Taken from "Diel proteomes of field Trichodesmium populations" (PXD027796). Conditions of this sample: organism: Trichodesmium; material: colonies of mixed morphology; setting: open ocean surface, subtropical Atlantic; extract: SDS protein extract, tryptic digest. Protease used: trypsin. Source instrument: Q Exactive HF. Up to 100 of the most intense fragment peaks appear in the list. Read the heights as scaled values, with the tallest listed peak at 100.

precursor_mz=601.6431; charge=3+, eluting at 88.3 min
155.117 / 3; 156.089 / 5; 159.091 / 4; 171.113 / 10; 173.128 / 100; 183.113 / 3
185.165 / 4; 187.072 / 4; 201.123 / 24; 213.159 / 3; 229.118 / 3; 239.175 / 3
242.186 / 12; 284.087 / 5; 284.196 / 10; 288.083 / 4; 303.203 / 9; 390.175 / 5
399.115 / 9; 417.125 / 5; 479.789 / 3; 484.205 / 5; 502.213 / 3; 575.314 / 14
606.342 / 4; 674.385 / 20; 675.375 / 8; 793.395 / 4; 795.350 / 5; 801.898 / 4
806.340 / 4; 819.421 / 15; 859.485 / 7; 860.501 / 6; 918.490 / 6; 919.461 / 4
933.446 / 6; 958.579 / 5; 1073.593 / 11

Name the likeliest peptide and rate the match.
TVEGDDIDVK[Carbamidomethyl]VSNAGVK
Estimated confidence: high

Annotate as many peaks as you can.
303.20 (y3); 575.31 (y6); 674.39 (y7); 859.49 (y8); 958.58 (y9); 479.79 (y9^2); 1073.59 (y10); 801.90 (y15^2); 201.12 (b2); 502.21 (b5); 793.40 (y15-NH3^2); 183.11 (b2-H2O); 484.21 (b5-H2O); 173.13 (a2); 187.07 (int(EG)); 229.12 (int(VE)); 288.08 (int(GDD)); 417.13 (int(EGDD))

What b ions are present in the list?
b2 and b5.

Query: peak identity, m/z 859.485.
The peak at m/z 859.485 belongs to y8, i.e. the last 8 residues (KVSNAGVK), charge 1+.